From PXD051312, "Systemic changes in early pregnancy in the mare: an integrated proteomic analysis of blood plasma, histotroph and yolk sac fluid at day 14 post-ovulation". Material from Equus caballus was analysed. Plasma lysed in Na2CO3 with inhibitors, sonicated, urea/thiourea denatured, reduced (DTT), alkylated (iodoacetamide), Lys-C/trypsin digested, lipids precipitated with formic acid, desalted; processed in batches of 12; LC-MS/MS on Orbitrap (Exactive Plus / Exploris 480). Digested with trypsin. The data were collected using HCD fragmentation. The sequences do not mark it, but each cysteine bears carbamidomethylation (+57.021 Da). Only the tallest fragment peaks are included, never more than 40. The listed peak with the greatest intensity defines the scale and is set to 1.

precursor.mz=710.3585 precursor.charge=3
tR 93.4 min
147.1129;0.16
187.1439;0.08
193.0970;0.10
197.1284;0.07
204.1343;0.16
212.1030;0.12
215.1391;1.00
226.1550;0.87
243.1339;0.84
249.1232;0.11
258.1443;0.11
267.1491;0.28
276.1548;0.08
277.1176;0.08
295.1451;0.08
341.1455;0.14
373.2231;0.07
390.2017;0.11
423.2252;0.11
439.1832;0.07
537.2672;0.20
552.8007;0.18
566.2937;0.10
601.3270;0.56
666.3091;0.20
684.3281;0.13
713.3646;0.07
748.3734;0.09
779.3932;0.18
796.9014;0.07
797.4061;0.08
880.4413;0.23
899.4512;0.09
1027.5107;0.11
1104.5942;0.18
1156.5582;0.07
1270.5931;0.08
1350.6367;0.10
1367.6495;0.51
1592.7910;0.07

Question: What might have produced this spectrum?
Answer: LEFFPKPNEFTLENFEK, 0.99

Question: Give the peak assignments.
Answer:
| m/z | ion |
|---|---|
| 215.1391 | a2 |
| 226.1550 | int(PK) |
| 243.1339 | b2 |
| 1367.6495 | y11 |
| 267.1491 | int(FF-CO) |
| 880.4413 | y7 |
| 666.3091 | y5 |
| 537.2672 | b4 |
| 779.3932 | y6 |
| 147.1129 | y1 |
| 341.1455 | int(PNE) |
| 684.3281 | y11(2+) |
| 212.1030 | int(PN) |
| 390.2017 | b3 |
| 1027.5107 | y8 |
| 258.1443 | y2-H2O |
| 423.2252 | y3 |
| 249.1232 | int(FT) |
| 566.2937 | int(PKPNE) |
| 748.3734 | y12(2+) |
| 276.1548 | y2 |
| 1270.5931 | y10 |
| 277.1176 | int(EF) |
| 797.4061 | b13(2+) 13C |
| 295.1451 | int(FF) |
| 373.2231 | int(FPK) |
| 796.9014 | b13(2+) |
| 1592.7910 | b13 |
| 713.3646 | int(PKPNEF) |
| 1156.5582 | y9 |

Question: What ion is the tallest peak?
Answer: m/z 215.1391 represents a2, namely the first 2 residues (LE), charge 1+, minus CO.

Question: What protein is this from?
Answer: Aromatase (CYP19A1, O46512), residues 404 to 420.